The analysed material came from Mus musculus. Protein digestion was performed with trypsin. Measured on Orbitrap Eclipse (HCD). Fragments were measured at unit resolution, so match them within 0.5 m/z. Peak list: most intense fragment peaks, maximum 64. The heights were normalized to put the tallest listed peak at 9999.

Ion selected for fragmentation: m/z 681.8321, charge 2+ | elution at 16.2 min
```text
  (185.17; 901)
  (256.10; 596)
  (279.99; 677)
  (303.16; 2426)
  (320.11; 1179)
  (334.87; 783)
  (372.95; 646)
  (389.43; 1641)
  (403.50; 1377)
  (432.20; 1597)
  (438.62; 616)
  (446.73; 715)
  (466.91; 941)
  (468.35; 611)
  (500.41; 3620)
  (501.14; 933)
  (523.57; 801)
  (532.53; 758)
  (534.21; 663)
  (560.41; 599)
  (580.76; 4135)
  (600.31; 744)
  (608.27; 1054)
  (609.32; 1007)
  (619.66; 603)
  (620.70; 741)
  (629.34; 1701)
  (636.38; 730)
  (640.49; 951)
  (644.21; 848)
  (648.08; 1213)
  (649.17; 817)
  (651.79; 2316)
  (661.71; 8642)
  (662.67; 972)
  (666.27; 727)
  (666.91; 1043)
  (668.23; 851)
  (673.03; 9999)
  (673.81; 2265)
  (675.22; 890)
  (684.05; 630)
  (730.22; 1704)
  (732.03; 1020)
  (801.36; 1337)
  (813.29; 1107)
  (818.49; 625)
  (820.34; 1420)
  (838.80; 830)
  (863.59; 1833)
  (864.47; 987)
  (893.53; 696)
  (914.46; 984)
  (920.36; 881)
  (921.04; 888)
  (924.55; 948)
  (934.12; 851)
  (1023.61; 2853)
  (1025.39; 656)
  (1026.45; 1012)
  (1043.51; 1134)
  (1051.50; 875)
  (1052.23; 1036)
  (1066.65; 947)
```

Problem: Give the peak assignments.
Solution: {"y4": 500.41, "y5": 629.34, "y6": 730.22, "y7": 801.36, "y8": 914.46, "y9": 1043.51, "y10^2": 600.31, "b2": 320.11, "b7": 863.59, "b8": 920.36, "b9": 1051.50, "y9-18": 1025.39, "y9-17": 1026.45, "b2-17": 303.16, "b3-17": 432.20, "a4": 534.21, "precursor-18^2": 673.03, "b7 M+1": 864.47}

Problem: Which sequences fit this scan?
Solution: YRELATEGMHR
Conf.: 99%